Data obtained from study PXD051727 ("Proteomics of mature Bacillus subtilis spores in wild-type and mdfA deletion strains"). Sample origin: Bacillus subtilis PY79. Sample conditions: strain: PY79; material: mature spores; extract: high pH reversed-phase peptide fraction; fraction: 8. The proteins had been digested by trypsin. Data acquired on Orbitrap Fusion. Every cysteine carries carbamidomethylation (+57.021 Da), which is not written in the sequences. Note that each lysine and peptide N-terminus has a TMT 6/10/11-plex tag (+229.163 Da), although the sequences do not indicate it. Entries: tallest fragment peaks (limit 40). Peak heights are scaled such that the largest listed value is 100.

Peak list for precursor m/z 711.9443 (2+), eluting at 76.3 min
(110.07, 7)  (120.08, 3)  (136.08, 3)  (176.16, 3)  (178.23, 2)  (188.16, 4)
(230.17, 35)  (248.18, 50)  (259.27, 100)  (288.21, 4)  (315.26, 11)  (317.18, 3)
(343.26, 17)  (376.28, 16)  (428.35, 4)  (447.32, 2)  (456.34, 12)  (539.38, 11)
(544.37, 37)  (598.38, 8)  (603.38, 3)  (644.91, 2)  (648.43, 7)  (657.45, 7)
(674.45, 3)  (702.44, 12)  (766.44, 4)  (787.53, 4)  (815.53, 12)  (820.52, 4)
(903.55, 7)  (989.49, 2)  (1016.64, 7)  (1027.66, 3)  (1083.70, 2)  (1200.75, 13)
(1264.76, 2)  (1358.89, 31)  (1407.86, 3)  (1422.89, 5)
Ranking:
1. LLM[+15.9949]YLPAK - 0.99
PTMs: oxidation on M3; Formula: C62[13C]8H117N11[15N]2O15S; Bond coverage: 7 of 7; Measured neutral mass: 1421.874 Da; Order taken from the database: none
Peak assignments: imm(Y) (136.08); cleaved tag (230.17); a1+ (315.26); b1+ (343.26); y1+ (376.28); a2+ (428.35); y2+ (447.32); b2+ (456.34); b3-CH4SO+ (539.38); y3+ (544.37); b3+ (603.38); y4+ (657.45); b4-CH4SO+ (702.44); b4+ (766.44); b5-CH4SO+ (815.53); y5+ (820.52); y6-CH4SO+ (903.55); y7-CH4SO+ (1016.64); parent+ (1422.89)